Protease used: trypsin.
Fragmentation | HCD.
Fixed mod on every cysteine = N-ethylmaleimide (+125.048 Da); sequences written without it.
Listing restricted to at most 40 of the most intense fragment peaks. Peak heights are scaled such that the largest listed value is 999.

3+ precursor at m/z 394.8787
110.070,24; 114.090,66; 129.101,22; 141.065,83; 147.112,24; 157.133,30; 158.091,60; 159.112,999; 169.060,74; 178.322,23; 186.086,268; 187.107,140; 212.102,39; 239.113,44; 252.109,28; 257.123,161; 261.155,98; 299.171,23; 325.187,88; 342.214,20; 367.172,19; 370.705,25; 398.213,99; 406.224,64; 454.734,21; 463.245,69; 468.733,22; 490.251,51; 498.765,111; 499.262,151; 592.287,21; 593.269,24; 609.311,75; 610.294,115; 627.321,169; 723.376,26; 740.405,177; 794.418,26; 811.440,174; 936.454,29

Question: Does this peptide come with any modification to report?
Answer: None.

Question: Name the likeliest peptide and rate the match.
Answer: SVANALQTHNK (99%)

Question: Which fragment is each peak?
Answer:
* 147.112 = y1
* 261.155 = y2
* 398.213 = y3
* 499.262 = y4
* 627.321 = y5
* 740.405 = y6
* 370.705 = y6(2+)
* 811.440 = y7
* 406.224 = y7(2+)
* 463.245 = y8(2+)
* 498.765 = y9(2+)
* 187.107 = b2
* 129.101 = y1-H2O
* 609.311 = y5-H2O
* 610.294 = y5-NH3
* 723.376 = y6-NH3
* 794.418 = y7-NH3
* 454.734 = y8-NH3(2+)
* 490.251 = y9-NH3(2+)
* 159.112 = a2
* 158.091 = internal AN-CO
* 186.086 = internal AN
* 239.113 = internal TH
* 252.109 = internal HN
* 257.123 = internal ANA
* 299.171 = internal NAL
* 367.172 = internal QTH
* 110.070 = imm H